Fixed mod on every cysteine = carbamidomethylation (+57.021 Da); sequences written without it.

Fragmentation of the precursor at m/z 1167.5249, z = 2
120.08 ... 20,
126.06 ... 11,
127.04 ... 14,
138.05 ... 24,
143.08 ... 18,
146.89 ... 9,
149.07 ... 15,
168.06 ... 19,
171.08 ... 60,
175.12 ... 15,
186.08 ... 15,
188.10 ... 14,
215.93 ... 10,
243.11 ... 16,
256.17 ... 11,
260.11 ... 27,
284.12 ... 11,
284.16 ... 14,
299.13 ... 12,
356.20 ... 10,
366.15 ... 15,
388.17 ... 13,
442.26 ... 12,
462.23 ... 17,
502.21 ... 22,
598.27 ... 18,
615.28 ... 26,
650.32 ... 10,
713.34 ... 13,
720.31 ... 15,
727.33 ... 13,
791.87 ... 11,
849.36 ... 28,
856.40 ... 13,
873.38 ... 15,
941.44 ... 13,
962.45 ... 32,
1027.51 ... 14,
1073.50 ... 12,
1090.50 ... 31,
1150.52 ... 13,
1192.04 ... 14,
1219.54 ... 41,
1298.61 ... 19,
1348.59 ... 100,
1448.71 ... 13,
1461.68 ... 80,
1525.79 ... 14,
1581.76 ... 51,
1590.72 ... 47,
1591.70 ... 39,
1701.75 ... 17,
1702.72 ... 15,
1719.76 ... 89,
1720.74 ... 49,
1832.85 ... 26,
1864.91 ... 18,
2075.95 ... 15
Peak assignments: y1 at 175.12, internal-QN at 243.11, b2 at 260.11, internal-QNI at 356.20, b3 at 388.17, y4 at 462.23, b4 at 502.21, b5-17 at 598.27, b5 at 615.28, y6 at 720.31, y7 at 849.36, b7 at 873.38, y8 at 962.45, y9 at 1090.50, y10 at 1219.54, y11 at 1348.59, y12 at 1461.68, y13 at 1590.72, y14-18 at 1701.75, y14-17 at 1702.72, y14 at 1719.76, y15 at 1832.85
Proposed peptides:
* MQQNIQ(deam)ELEEQLEEEESAR (very likely)
Modifications: deamidation on Q6 | Share of listed intensity explained: 52% | Cleavages seen: 14 of 18 | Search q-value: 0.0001 | Protein: Myosin-9 (MYH9, P35579) | Location: 941-959 | Precursor neutral mass: 2333.035 Da | Residues the ladder does not order: M1-Q2, E16-A18

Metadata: The material is from Homo sapiens. Conditions of this sample: material: laser-microdissected glomeruli (FFPE kidney biopsy). Digestion protease: trypsin.